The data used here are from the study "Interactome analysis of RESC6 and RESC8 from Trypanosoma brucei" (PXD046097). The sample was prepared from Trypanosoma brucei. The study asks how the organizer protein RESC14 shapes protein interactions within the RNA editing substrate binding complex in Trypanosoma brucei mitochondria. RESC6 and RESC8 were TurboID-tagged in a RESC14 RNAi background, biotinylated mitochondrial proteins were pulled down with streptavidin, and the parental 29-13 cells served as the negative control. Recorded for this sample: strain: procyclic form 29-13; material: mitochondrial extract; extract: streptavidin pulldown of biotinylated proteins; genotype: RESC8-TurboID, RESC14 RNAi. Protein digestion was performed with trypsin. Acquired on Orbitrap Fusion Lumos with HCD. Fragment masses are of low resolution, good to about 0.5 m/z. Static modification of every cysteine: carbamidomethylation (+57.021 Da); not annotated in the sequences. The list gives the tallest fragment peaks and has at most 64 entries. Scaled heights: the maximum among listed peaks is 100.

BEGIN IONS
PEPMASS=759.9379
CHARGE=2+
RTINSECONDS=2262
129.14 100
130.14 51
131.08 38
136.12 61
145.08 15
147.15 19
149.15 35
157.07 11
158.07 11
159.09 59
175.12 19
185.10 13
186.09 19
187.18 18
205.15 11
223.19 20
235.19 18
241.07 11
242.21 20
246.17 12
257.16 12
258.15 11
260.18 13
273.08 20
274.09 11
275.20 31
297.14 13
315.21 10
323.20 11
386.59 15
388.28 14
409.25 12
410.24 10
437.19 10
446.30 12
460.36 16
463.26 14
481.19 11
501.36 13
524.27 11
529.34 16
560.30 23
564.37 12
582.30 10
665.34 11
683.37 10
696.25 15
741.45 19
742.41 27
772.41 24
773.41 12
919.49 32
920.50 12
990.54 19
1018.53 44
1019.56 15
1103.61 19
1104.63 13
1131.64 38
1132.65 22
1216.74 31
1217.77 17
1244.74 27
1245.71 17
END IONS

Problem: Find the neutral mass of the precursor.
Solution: It is 1517.861 Da, since (m/z − 1.00728) × 2 gives that value.

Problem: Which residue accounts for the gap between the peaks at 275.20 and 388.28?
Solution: Taking the difference yields 113.08, in agreement with leucine or isoleucine (L/I), residue mass 113.08.

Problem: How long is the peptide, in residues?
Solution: 13 residues in total.

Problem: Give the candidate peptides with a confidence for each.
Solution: RTAAENEFVLLKK 0.99

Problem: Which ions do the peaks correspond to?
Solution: {"a(1)": 129.14, "b(9)": 1018.53, "b(10)": 1131.64, "b(8)": 919.49, "y(2)": 275.20, "b(11)": 1244.74, "b(7)": 772.41, "b(10) 13C": 1132.65, "y(8)": 990.54, "y(1)": 147.15, "a(10)": 1103.61, "b(11) 13C": 1245.71, "b(5)": 529.34, "b(9) 13C": 1019.56, "y(3)": 388.28, "y(4) or a(5)": 501.36, "b(7) 13C": 773.41, "b(8) 13C": 920.50, "y(2)-H2O": 257.16, "b(2)": 258.15}

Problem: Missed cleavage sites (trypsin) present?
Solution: 2, after R1 and K12.

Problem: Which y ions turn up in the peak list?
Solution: y1, y2, y3 and y8.